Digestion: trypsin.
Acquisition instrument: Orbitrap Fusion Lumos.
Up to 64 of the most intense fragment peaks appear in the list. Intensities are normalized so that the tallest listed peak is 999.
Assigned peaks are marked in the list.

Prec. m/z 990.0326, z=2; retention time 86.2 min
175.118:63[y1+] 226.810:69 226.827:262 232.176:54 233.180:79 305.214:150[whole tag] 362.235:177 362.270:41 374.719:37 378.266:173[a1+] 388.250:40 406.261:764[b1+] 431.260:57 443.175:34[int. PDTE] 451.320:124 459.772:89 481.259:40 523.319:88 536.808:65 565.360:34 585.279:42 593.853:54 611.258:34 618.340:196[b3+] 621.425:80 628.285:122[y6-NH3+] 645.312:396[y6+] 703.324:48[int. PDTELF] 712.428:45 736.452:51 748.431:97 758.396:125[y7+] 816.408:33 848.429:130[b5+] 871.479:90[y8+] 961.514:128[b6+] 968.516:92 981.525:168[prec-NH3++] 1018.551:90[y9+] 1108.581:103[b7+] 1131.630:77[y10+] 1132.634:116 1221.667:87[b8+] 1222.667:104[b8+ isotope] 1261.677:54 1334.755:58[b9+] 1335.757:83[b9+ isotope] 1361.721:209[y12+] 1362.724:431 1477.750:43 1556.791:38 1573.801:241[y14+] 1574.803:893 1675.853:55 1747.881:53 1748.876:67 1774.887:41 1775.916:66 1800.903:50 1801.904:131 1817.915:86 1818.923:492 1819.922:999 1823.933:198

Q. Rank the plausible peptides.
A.
1. (+304.21)-TPDTELFLLPGMANR	99%

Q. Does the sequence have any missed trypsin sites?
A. No missed cleavages.

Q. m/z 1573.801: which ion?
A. m/z 1573.801 is assigned as y14+, that is, the last 14 residues (PDTELFLLPGMANR), charge 1+.

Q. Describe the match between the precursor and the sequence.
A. Referenced to the computed m/z of 990.0332, the error is -0.6 ppm.